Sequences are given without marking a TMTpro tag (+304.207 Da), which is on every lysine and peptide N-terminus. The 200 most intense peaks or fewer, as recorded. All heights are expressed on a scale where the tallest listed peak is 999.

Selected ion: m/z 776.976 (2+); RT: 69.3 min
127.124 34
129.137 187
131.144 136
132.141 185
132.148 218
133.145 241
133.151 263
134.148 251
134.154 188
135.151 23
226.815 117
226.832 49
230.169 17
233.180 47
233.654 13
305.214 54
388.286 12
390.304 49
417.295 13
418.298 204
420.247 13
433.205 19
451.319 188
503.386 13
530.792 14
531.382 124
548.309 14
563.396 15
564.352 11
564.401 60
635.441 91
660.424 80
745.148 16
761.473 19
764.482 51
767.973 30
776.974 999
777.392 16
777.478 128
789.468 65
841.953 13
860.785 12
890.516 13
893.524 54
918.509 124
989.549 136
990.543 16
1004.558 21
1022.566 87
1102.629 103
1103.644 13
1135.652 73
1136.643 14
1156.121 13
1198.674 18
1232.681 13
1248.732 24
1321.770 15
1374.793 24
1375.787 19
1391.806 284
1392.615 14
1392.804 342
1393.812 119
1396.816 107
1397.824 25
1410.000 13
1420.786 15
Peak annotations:
y1 +K 451.319
y2 +L 564.401
y3 +A 635.441
y4 +E 764.482
y5 +E 893.524
y6 +E 1022.566
y7 +I 1135.652
b1 +L 418.298
b2 +I 531.382
b3 +E 660.424
b4 +E 789.468
b5 +E 918.509
b6 +A 989.549
b7 +L 1102.629
y6-H2O 1004.558
a1 390.304
a2 503.386
a4 761.473
a5 890.516
parent-H2O++ 767.973
parent++ 776.974
tag ion 305.214
tag reporter 127.124
tag reporter 129.137
tag reporter 131.144
tag reporter 132.141
tag reporter 132.148
tag reporter 133.145
tag reporter 133.151
tag reporter 134.148
tag reporter 134.154
tag reporter 135.151
parent++ M+1 777.478
Candidate: LIEEEALK
Chance of being right: 99%
Modifications: only the fixed ones
Theoretical neutral mass: 1551.9369 Da
Matched intensity: 75%
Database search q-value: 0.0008
Precursor neutral mass: 1551.937 Da
Order not shown by the fragments: none

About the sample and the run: Protease used: trypsin. Acquisition instrument: Orbitrap Fusion Lumos.